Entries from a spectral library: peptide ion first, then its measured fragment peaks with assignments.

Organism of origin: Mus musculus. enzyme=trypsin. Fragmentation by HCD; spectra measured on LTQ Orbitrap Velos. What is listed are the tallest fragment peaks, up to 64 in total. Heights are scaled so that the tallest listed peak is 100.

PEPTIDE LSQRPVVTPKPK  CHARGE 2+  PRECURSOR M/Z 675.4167
* mz:101.366 ab:3
* mz:129.103 ab:64 (y1-H2O)
* mz:130.086 ab:6 (y1-NH3)
* mz:134.993 ab:12
* mz:135.123 ab:5
* mz:147.113 ab:23 (y1)
* mz:153.134 ab:3
* mz:160.043 ab:11
* mz:175.119 ab:6
* mz:176.021 ab:5
* mz:178.053 ab:6
* mz:179.019 ab:3
* mz:192.015 ab:3
* mz:201.124 ab:4 (b2)
* mz:207.992 ab:5
* mz:210.026 ab:20
* mz:226.155 ab:60 (y2-H2O)
* mz:244.166 ab:100 (y2)
* mz:250.184 ab:3
* mz:258.145 ab:6
* mz:276.154 ab:4
* mz:327.203 ab:11 (TPK internal)
* mz:375.231 ab:3
* mz:469.313 ab:10 (y4)
* mz:485.283 ab:6 (b4)
* mz:504.269 ab:4
* mz:585.319 ab:4
* mz:602.866 ab:5
* mz:610.234 ab:5
* mz:643.342 ab:13
* mz:780.470 ab:12 (b7)
* mz:837.505 ab:10
* mz:847.381 ab:13
* mz:853.525 ab:11 (a8)
* mz:863.501 ab:10 (b8-H2O)
* mz:875.391 ab:4
* mz:881.526 ab:28 (b8)
* mz:995.600 ab:23
* mz:1062.651 ab:4
* mz:1106.666 ab:69 (b10)
* mz:1108.670 ab:4
* mz:1157.590 ab:5
Conf.: 99%

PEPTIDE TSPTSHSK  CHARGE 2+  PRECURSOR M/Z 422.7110
* mz:102.056 ab:7
* mz:110.072 ab:7 (imm. H)
* mz:115.022 ab:8
* mz:116.071 ab:38
* mz:122.081 ab:10
* mz:129.102 ab:28 (y1-H2O)
* mz:135.122 ab:13
* mz:139.032 ab:32
* mz:143.082 ab:21
* mz:147.113 ab:7 (y1)
* mz:160.043 ab:12
* mz:161.092 ab:76 (a2)
* mz:166.030 ab:7
* mz:174.149 ab:7
* mz:174.989 ab:7
* mz:175.119 ab:76
* mz:176.020 ab:10
* mz:178.053 ab:9
* mz:189.087 ab:57 (b2)
* mz:192.015 ab:13
* mz:194.031 ab:8
* mz:197.038 ab:8
* mz:198.070 ab:7
* mz:210.026 ab:30
* mz:216.013 ab:25
* mz:216.080 ab:9
* mz:217.083 ab:11
* mz:225.098 ab:10
* mz:228.081 ab:84
* mz:230.042 ab:24
* mz:232.008 ab:62
* mz:234.146 ab:9 (y2)
* mz:265.139 ab:11
* mz:269.125 ab:7
* mz:272.161 ab:7
* mz:314.408 ab:7
* mz:319.667 ab:10 (y6-H2O^2)
* mz:328.671 ab:62 (y6^2)
* mz:330.202 ab:25
* mz:350.068 ab:13
* mz:357.225 ab:100
* mz:397.190 ab:8
* mz:405.702 ab:23
* mz:406.196 ab:10
* mz:414.708 ab:20
* mz:458.236 ab:10 (y4)
* mz:460.252 ab:27
* mz:492.218 ab:8
* mz:510.236 ab:9
* mz:529.272 ab:11
* mz:559.284 ab:38 (y5)
* mz:656.335 ab:64 (y6)
Conf.: 98%

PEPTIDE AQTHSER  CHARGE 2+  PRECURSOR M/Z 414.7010
* mz:101.006 ab:8
* mz:103.022 ab:8
* mz:110.072 ab:45 (imm. H)
* mz:122.430 ab:7
* mz:129.102 ab:65
* mz:134.243 ab:7
* mz:135.122 ab:7
* mz:144.048 ab:9
* mz:147.021 ab:12
* mz:150.989 ab:8
* mz:160.043 ab:36
* mz:174.006 ab:9
* mz:175.119 ab:70 (y1)
* mz:178.053 ab:11
* mz:183.077 ab:31 (b2-NH3)
* mz:192.015 ab:43
* mz:200.102 ab:37 (b2)
* mz:210.026 ab:10
* mz:216.012 ab:15
* mz:218.008 ab:9
* mz:223.057 ab:10
* mz:239.114 ab:12 (TH internal)
* mz:240.868 ab:8
* mz:258.878 ab:10
* mz:264.630 ab:23 (y4^2)
* mz:306.148 ab:9 (y5-H2O^2)
* mz:310.024 ab:40
* mz:361.175 ab:8
* mz:361.665 ab:14
* mz:370.674 ab:13 (y6-NH3^2)
* mz:391.196 ab:49 (y3)
* mz:397.181 ab:14
* mz:528.254 ab:49 (y4)
* mz:629.301 ab:100 (y5)
Conf.: 95%

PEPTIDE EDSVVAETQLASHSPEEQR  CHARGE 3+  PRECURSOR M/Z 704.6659
* mz:101.072 ab:13 (imm. Q)
* mz:102.055 ab:15 (a1)
* mz:103.022 ab:11
* mz:110.072 ab:16 (imm. H)
* mz:120.081 ab:34
* mz:123.989 ab:13
* mz:129.103 ab:15
* mz:134.994 ab:100
* mz:135.123 ab:9
* mz:136.076 ab:13
* mz:141.103 ab:11
* mz:143.118 ab:30
* mz:153.004 ab:13
* mz:156.077 ab:10
* mz:159.113 ab:29 (SV-CO internal)
* mz:160.043 ab:13
* mz:166.965 ab:36
* mz:174.005 ab:12
* mz:175.119 ab:49 (y1)
* mz:178.054 ab:12
* mz:181.061 ab:13
* mz:187.107 ab:10 (SV internal)
* mz:192.015 ab:13
* mz:199.072 ab:16
* mz:201.087 ab:11 (AE internal)
* mz:207.051 ab:28
* mz:210.025 ab:33
* mz:217.081 ab:9 (a2)
* mz:227.066 ab:39 (b2-H2O)
* mz:245.077 ab:36 (b2)
* mz:256.093 ab:9
* mz:284.122 ab:12
* mz:296.087 ab:14
* mz:303.178 ab:40 (y2)
* mz:314.098 ab:53 (b3-H2O)
* mz:332.109 ab:13 (b3)
* mz:349.152 ab:9
* mz:367.161 ab:56
* mz:385.173 ab:53
* mz:395.153 ab:12
* mz:413.165 ab:62 (b4-H2O)
* mz:512.237 ab:15 (b5-H2O)
* mz:543.331 ab:10
* mz:577.787 ab:10
* mz:605.302 ab:14
* mz:658.317 ab:59 (y5)
* mz:691.834 ab:37 (y12^2)
* mz:706.383 ab:13
* mz:739.338 ab:10
* mz:745.349 ab:57 (y6)
* mz:756.362 ab:14 (y13^2)
* mz:782.862 ab:12 (y14-H2O^2)
* mz:791.875 ab:92 (y14^2)
* mz:833.408 ab:12
* mz:841.412 ab:68 (y15^2)
* mz:882.401 ab:28 (y7)
* mz:969.437 ab:61 (y8)
* mz:1040.467 ab:41 (y9)
* mz:1153.562 ab:16 (y10)
* mz:1154.548 ab:12
Conf.: 99%

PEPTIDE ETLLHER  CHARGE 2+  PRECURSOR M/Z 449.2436
* mz:101.006 ab:28
* mz:102.056 ab:11 (a1)
* mz:103.022 ab:30
* mz:110.072 ab:32 (imm. H)
* mz:112.087 ab:6 (imm. R-NH3)
* mz:115.022 ab:11
* mz:123.989 ab:7
* mz:129.103 ab:7
* mz:134.993 ab:100
* mz:136.076 ab:7
* mz:136.989 ab:50
* mz:140.071 ab:29
* mz:149.023 ab:6
* mz:149.045 ab:8
* mz:150.988 ab:11
* mz:158.081 ab:14
* mz:160.043 ab:21
* mz:166.966 ab:62
* mz:167.056 ab:9
* mz:168.961 ab:7
* mz:169.052 ab:7
* mz:175.119 ab:54 (y1)
* mz:178.053 ab:7
* mz:185.092 ab:17
* mz:187.145 ab:12
* mz:190.036 ab:7
* mz:192.015 ab:14
* mz:195.076 ab:7
* mz:195.989 ab:7
* mz:199.181 ab:10
* mz:201.124 ab:8
* mz:203.103 ab:10 (a2)
* mz:205.035 ab:13
* mz:208.047 ab:27
* mz:210.025 ab:37
* mz:213.087 ab:37 (b2-H2O)
* mz:221.114 ab:40
* mz:225.025 ab:8
* mz:231.098 ab:12 (b2)
* mz:251.150 ab:9
* mz:267.109 ab:8
* mz:277.656 ab:21 (y4^2)
* mz:279.677 ab:15
* mz:280.166 ab:7
* mz:286.998 ab:63
* mz:288.994 ab:12
* mz:304.161 ab:30 (y2)
* mz:308.161 ab:7
* mz:326.171 ab:14 (b3-H2O)
* mz:334.198 ab:11 (y5^2)
* mz:344.017 ab:14
* mz:360.030 ab:15
* mz:361.027 ab:34
* mz:362.026 ab:62
* mz:363.024 ab:25
* mz:393.733 ab:10
* mz:417.244 ab:8
* mz:424.193 ab:11 (y3-NH3)
* mz:440.239 ab:18 (prec-H2O^2)
* mz:441.221 ab:99 (y3)
* mz:451.250 ab:13
* mz:530.329 ab:8
* mz:554.305 ab:75 (y4)
* mz:667.388 ab:39 (y5)
Conf.: 99%

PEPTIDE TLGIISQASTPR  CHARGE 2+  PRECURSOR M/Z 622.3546
* mz:101.071 ab:7 (imm. Q)
* mz:103.021 ab:4
* mz:120.081 ab:7
* mz:133.086 ab:24
* mz:134.992 ab:4
* mz:143.118 ab:23
* mz:166.966 ab:7
* mz:175.120 ab:4 (y1)
* mz:178.054 ab:4
* mz:187.144 ab:100 (a2)
* mz:192.015 ab:6
* mz:210.024 ab:5
* mz:215.139 ab:51 (b2)
* mz:250.186 ab:8
* mz:255.145 ab:4 (y2-NH3)
* mz:258.145 ab:6
* mz:272.160 ab:57 (b3)
* mz:321.130 ab:15
* mz:357.249 ab:19 (a4)
* mz:373.221 ab:5 (y3)
* mz:385.245 ab:8 (b4)
* mz:400.772 ab:7
* mz:403.781 ab:13
* mz:460.248 ab:4 (y4)
* mz:531.289 ab:18 (y5)
* mz:624.341 ab:21
* mz:659.347 ab:16 (y6)
* mz:746.378 ab:67 (y7)
* mz:859.463 ab:69 (y8)
* mz:1029.568 ab:59 (y10)
Conf.: 99%